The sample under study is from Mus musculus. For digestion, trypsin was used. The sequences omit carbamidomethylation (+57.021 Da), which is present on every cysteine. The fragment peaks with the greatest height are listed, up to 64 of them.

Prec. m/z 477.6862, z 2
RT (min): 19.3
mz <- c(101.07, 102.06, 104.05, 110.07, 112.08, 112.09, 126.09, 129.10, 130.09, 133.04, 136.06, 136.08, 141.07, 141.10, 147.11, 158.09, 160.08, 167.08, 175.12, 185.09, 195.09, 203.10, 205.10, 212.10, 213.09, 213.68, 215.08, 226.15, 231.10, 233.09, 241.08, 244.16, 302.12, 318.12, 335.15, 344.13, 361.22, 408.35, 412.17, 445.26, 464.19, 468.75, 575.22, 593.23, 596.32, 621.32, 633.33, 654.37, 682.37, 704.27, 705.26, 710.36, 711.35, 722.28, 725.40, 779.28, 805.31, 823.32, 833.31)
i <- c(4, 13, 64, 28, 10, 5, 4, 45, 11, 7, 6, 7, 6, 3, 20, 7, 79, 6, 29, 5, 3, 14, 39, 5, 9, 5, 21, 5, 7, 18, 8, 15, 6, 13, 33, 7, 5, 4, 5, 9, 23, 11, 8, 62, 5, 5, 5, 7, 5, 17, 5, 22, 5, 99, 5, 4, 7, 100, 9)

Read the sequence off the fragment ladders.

For precursor m/z 477.6862 and charge 2+: neutral mass 953.358 Da.

y series (read from the C-terminus; start 19.018, water plus a proton):
y1 175.12: +156.10 = R
y2 335.15: +160.03 = C(+57.02)
y3 464.19: +129.04 = E
y4 593.23: +129.04 = E
y5 722.28: +129.05 = E
y6 823.32: +101.04 = T
Gap between the last y ion and the whole peptide (MH+): 131.05 = M

We match the spectrum to MTEEECR, calculated mass 953.358 Da.

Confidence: 99%
Assignments: y1 at 175.12; y2 at 335.15; y3 at 464.19; y4 at 593.23; y5 at 722.28; y6 at 823.32; y6^2 at 412.17; b2 at 233.09; y1-NH3 at 158.09; y2-NH3 at 318.12; y4-H2O at 575.22; y5-H2O at 704.27; y5-NH3 at 705.26; b2-H2O at 215.08; b3-H2O at 344.13; a2 at 205.10; TE-CO internal at 203.10; TE-H2O internal at 213.09; TE internal at 231.10; E immonium at 102.06; M immonium at 104.05; R-NH3 immonium at 112.09; C(cam) immonium at 133.04